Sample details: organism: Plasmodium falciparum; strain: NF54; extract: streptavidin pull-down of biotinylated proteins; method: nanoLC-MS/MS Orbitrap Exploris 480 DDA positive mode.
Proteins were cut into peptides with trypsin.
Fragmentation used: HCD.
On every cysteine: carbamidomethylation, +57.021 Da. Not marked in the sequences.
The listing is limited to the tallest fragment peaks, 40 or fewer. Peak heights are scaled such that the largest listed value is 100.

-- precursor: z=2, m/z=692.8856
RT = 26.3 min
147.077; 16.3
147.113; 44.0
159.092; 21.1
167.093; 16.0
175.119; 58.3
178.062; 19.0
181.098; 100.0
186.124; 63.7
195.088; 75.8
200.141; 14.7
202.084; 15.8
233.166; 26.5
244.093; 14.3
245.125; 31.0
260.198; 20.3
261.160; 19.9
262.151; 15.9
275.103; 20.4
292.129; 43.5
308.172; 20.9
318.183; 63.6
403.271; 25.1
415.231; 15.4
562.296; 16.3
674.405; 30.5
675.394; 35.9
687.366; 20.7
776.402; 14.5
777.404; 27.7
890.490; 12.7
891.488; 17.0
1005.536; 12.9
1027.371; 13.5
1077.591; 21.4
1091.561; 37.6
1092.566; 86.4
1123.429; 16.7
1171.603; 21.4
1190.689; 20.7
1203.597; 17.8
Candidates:
* GHINEVAIQYIK (prob. 0.90)
Modified residues: none; Elemental formula: C63H101N17O18; Calculated monoisotopic mass: 1383.7510 Da; Mass error: +4.0 ppm; Cleavages seen: 4 of 11; Residues the ladder does not order: G1-H2, N4-Y10
Fragment matches:
147.11 y(1)
260.20 y(2)
1077.59 y(9)
1190.69 y(10)
195.09 b(2)
308.17 b(3)
167.09 a(2)